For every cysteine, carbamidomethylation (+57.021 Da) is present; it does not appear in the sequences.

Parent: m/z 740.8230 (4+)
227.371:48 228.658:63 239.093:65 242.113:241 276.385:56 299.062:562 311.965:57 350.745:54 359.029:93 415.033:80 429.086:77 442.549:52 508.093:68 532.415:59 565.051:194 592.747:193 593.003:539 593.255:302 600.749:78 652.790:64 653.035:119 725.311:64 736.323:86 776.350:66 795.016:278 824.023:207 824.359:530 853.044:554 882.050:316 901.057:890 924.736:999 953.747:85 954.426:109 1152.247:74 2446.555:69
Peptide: TSAGSSSGTNSSGQRHDRESYNNSGSSSR
Estimated confidence: 0.90
Mods: none | Chemical formula: C111H178N44O52 | Precursor mass error: -0.3 ppm | Bond coverage: 7 of 28 | Protein's organism: Homo sapiens | Neutral mass: 2959.263 Da | Residues the ladder does not order: G8-R29
Fragment ions:
y27^3 924.736
y26^3 901.057
y24^3 853.044
y23^3+i 824.359
y25^3 882.050
y22^3 795.016
b3-H2O 242.113
y23^3 824.023
y28^3 953.747

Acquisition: The sample was taken from Homo sapiens. Sample details: strain: U2OS; treatment: untreated; time: 0 h; extract: His10-SUMO-2 conjugate purification (denaturing). Digestion was done with trypsin. MS/MS fragmentation: HCD.